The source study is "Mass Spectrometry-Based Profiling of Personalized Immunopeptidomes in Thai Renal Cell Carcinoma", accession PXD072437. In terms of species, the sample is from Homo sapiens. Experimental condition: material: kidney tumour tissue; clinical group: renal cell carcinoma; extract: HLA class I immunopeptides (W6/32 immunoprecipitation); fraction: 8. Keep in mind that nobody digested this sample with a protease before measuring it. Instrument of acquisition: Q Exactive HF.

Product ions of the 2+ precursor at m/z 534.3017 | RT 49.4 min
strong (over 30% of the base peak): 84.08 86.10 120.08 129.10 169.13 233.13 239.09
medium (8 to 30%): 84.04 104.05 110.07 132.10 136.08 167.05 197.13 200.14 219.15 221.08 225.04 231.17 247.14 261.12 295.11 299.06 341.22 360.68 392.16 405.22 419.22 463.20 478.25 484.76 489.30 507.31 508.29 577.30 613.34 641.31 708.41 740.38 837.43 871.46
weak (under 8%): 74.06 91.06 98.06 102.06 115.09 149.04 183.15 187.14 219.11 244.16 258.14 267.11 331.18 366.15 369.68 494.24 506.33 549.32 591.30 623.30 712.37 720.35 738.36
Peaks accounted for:
84.08 K-NH3 immonium
86.10 L/I immonium
104.05 M immonium
120.08 F immonium
132.10 y1
136.08 Y immonium
169.13 a2
197.13 b2
231.17 y2
331.18 int(MAK)
366.15 int(YMA)
392.16 int(PYM)
419.22 b7++
463.20 int(PYMA)
478.25 int(MAKF)
484.76 y8++
489.30 y4-NH3
506.33 y4
591.30 int(PYMAK)
708.41 y6
738.36 int(PYMAKF)
837.43 b7
Top candidate: VPYMAKFVI, secure, 99%
Calculated mass: 1066.5885 Da | Error: +0.3 ppm | Intensity explained: 44% | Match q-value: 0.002 | Protein match: Ankyrin-1 (ANK1, P16157) | Protein's organism: Homo sapiens | Order not shown by the fragments: M4-A5, K6-F7